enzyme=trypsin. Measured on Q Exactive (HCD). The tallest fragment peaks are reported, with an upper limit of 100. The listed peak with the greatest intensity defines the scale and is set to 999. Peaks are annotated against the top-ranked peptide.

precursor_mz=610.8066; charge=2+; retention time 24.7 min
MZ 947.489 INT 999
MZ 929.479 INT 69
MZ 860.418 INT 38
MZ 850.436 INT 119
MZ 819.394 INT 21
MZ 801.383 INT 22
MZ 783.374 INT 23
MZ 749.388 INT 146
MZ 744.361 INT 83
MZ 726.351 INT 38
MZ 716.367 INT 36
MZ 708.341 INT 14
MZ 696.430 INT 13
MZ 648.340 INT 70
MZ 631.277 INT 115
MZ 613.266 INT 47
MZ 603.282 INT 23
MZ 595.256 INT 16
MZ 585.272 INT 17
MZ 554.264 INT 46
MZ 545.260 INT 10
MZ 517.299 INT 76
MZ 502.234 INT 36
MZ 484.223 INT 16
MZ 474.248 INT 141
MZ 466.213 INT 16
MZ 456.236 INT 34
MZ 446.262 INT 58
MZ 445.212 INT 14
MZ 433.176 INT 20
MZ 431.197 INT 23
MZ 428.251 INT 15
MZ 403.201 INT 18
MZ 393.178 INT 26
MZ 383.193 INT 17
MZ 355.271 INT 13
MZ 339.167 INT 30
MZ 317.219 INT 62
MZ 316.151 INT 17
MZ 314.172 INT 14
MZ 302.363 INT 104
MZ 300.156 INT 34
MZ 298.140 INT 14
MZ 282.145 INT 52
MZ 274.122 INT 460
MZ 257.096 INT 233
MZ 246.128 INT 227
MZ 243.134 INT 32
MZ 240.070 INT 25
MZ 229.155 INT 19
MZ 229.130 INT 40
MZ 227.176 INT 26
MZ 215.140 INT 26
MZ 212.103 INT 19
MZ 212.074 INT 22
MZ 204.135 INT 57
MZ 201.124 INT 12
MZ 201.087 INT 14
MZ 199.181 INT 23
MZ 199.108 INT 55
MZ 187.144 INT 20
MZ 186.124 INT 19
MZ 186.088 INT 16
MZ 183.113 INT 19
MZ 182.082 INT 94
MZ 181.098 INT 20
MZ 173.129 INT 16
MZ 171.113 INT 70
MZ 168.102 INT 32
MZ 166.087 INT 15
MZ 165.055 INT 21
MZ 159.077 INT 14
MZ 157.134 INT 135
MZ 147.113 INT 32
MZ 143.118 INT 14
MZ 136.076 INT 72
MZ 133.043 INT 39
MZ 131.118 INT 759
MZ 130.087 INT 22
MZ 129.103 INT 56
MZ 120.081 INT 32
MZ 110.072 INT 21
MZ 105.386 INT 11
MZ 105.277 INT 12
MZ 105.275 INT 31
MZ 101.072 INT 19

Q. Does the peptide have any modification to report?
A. Yes (carbamidomethylation on C2).

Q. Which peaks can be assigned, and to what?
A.
- 147.113: y1 +K
- 204.135: y2 +G
- 317.219: y3 +L
- 446.262: y4 +E
- 517.299: y5 +A
- 648.340: y6 +M
- 749.388: y7 +T
- 850.436: y8 +T
- 947.489: y9 +P
- 474.248: y9++
- 554.264: y10++ +C(+57.02)
- 274.122: b2 +LC(+57.02)
- 129.103: y1-H2O
- 130.087: y1-NH3
- 186.124: y2-H2O
- 428.251: y4-H2O
- 929.479: y9-H2O
- 545.260: y10-H2O++
- 246.128: a2
- 143.118: int LG-CO
- 171.113: int LG
- 181.098: int PT-H2O
- 199.108: int PT
- 201.087: int AE
- 215.140: int EL-CO
- 243.134: int EL
- 282.145: int PTT-H2O
- 300.156: int PTT
- 314.172: int AEL
- 431.197: int PTTM
- 433.176: int TMAE
- 445.212: int MAEL
- 502.234: int PTTMA
- 631.277: int PTTMAE
- 133.043: C(cam) immonium

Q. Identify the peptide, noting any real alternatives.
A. LC(+57.02)PTTMAELGK
Assignment confidence: firm, 99%

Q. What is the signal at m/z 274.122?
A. m/z 274.122 is assigned as b2, that is, the first 2 residues (LC), charge 1+.

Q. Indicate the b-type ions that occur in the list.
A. b2.